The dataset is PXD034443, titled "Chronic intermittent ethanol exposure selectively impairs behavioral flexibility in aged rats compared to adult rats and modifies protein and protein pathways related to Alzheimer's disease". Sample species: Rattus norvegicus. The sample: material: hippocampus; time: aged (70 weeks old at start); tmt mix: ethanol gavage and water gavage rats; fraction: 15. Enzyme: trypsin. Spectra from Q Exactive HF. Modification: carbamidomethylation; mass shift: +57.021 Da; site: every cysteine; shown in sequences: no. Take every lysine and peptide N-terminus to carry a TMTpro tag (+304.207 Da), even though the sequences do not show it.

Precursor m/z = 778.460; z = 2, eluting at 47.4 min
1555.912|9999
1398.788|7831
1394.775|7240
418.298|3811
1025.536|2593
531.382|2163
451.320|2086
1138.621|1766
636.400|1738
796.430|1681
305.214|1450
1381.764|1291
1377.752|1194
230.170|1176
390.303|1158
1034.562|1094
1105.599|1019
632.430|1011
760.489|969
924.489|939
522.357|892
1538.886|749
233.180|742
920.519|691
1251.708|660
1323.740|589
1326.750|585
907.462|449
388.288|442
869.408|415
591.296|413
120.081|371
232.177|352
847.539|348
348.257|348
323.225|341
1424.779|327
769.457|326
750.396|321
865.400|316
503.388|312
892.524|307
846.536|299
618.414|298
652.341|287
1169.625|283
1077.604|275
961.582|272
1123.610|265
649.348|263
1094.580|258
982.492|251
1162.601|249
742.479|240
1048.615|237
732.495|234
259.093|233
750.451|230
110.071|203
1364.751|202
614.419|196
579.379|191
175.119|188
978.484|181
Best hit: LITQCNAK
Confidence in the match: 99%
Mods: only the fixed ones; Chemical formula: C55[13C]14H120N14[15N]4O19S; Calculated monoisotopic mass: 1554.9049 Da; Matched intensity: 55%; Bonds covered: 7 of 7; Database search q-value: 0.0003; Order taken from the database: none
Assigned peaks:
1555.912|9999 = parent
1398.788|7831 = none
1394.775|7240 = none
418.298|3811 = b1
1025.536|2593 = y6
531.382|2163 = b2
451.320|2086 = y1
1138.621|1766 = y7
636.400|1738 = y3
796.430|1681 = y4
305.214|1450 = whole tag
1381.764|1291 = none
1377.752|1194 = none
230.170|1176 = none
390.303|1158 = a1
1034.562|1094 = b6
1105.599|1019 = b7
632.430|1011 = b3
760.489|969 = b4
924.489|939 = y5
522.357|892 = y2
1538.886|749 = none
233.180|742 = none
920.519|691 = b5
1251.708|660 = none
1323.740|589 = none
1326.750|585 = none
907.462|449 = y5-NH3
388.288|442 = none
869.408|415 = none
591.296|413 = none
120.081|371 = none
232.177|352 = none
847.539|348 = none
348.257|348 = none
323.225|341 = none
1424.779|327 = none
769.457|326 = parent-H2O++
750.396|321 = none
865.400|316 = none
503.388|312 = a2
892.524|307 = a5
846.536|299 = none
618.414|298 = none
652.341|287 = none
1169.625|283 = none
1077.604|275 = a7
961.582|272 = none
1123.610|265 = none
649.348|263 = none
1094.580|258 = none
982.492|251 = none
1162.601|249 = none
742.479|240 = b4-H2O
1048.615|237 = none
732.495|234 = a4
259.093|233 = none
750.451|230 = none
110.071|203 = none
1364.751|202 = none
614.419|196 = b3-H2O
579.379|191 = none
175.119|188 = none
978.484|181 = none